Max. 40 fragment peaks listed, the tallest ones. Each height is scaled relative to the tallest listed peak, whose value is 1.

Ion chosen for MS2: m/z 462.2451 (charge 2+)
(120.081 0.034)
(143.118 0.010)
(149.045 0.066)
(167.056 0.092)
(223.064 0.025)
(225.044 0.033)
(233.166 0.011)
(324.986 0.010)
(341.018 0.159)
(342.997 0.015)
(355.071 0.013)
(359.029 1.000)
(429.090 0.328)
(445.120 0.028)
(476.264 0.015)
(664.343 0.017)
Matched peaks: Imm-F (120.081), y5 (664.343)
ID: KMDNFLR
Certainty: low, 60%

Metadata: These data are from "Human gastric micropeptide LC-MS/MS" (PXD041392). Derived from Homo sapiens. The sample was digested using trypsin. The spectra come from Orbitrap Fusion Lumos, and fragmentation was by HCD.